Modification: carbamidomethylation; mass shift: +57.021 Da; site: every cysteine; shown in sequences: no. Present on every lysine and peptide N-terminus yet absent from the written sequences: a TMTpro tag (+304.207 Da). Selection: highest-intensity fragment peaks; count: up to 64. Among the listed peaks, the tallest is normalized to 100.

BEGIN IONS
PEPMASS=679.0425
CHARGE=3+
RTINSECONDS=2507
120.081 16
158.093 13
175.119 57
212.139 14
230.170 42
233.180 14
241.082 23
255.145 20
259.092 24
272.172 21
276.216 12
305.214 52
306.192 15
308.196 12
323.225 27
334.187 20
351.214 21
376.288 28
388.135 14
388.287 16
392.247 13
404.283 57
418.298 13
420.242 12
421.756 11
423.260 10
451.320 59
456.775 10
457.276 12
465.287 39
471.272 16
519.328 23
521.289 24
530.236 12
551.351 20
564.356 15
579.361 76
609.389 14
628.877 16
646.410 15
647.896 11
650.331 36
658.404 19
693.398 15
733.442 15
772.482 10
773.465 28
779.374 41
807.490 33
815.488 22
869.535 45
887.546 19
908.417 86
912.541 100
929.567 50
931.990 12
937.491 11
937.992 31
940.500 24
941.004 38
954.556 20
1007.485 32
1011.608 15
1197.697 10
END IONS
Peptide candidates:
1. SEEEEVVPPRPPLPR (0.99)
Calculated mass: 2034.1070 Da; Intensity explained: 53%; Backbone bonds with an ion: 10 of 14; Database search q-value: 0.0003; From protein: Pleckstrin homology domain containing A5 (Plekha5, E9PTG5); Taxon: Rattus norvegicus
Ions assigned:
y(1)-NH3	158.093
y(1)	175.119
internal EE-H2O	241.082
y(2)-NH3	255.145
internal EE	259.092
y(2)	272.172
intact tag	305.214
internal PPL	308.196
internal PPR	351.214
internal EEE	388.135
b(1)	392.247
y(8)-NH3²⁺	456.775
y(8)-NH3²⁺+i	457.276
y(8)²⁺	465.287
b(2)	521.289
y(10)²⁺	564.356
y(5)	579.361
y(11)²⁺	628.877
b(3)	650.331
internal PPRPPL	658.404
y(12)²⁺	693.398
b(4)	779.374
y(7)-NH3	815.488
b(5)	908.417
y(8)-NH3	912.541
y(8)	929.567
b(6)	1007.485
y(9)-NH3	1011.608

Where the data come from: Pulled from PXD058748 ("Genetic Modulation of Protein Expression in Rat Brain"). The sample is from Rattus norvegicus. Conditions of this sample: material: whole brain. The peptides come from proteins digested with trypsin. The instrument was Orbitrap Fusion, and the fragmentation method was HCD.